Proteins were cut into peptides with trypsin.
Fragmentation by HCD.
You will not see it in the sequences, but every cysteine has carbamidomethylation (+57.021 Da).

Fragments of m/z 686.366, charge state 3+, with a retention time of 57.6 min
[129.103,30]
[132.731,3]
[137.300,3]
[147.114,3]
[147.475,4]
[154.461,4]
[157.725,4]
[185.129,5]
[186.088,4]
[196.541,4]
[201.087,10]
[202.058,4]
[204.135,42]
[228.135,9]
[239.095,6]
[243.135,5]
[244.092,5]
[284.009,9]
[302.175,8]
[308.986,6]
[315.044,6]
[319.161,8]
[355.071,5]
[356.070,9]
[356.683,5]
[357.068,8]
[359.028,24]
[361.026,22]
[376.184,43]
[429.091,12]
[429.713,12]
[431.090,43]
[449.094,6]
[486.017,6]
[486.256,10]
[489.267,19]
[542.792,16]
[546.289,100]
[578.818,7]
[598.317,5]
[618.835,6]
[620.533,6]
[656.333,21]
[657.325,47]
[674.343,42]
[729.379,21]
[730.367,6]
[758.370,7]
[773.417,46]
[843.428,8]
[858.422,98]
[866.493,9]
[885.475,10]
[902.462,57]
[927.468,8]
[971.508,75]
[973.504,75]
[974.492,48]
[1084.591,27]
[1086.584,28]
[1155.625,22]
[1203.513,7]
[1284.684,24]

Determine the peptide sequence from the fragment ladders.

With m/z 686.366 and charge 3+, the precursor has a neutral mass of 2056.076 Da.

y series from the C-terminal end, starting value H2O + H+ (19.018):
y1 147.114: +128.096 = K
y2 204.135: +57.021 = G
y3 319.161: +115.026 = D
y4 376.184: +57.023 = G
y5 489.267: +113.083 = L/I
y6 546.289: +57.022 = G
y7 674.343: +128.054 = Q
y8 773.417: +99.074 = V
y9 902.462: +129.045 = E
y10 973.504: +71.042 = A
y11 1086.584: +113.080 = L/I
Beyond the last y ion, up to the whole peptide (MH+): 970.50 = unidentified residues

b ions: N-terminus first, starting mass one proton (1.007):
b ion 729.379: +728.372 = unidentified residues
b ion 858.422: +129.043 = E
b ion 971.508: +113.086 = L/I
b ion 1084.591: +113.083 = L/I
b ion 1155.625: +71.034 = A
b ion 1284.684: +129.059 = E

Putting the steps together: {728.372}ELLAEVQGLGDGK. This is not a full sequence. L stands for leucine or isoleucine, which have the same mass.

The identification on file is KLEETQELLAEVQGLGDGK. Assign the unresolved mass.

728.372: KLEETQ, 728.370 by calculation
Its calculated mass is 2056.069 Da, and the precursor gives 2056.076.

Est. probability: 99%
Peak labels:
147.114: y(1)
204.135: y(2)
319.161: y(3)
376.184: y(4)
489.267: y(5)
546.289: y(6)
674.343: y(7)
773.417: y(8)
902.462: y(9)
973.504: y(10)
1086.584: y(11)
729.379: b(6)
858.422: b(7)
429.713: b(7)^2
971.508: b(8)
486.256: b(8)^2
1084.591: b(9)
542.792: b(9)^2
1155.625: b(10)
1284.684: b(11)
927.468: b(17)^2
129.103: y(1)-H2O
656.333: y(7)-H2O
657.325: y(7)-NH3
356.683: b(6)-NH3^2
185.129: LA internal
186.088: QG internal
201.087: AE internal
228.135: VQ internal
243.135: LE internal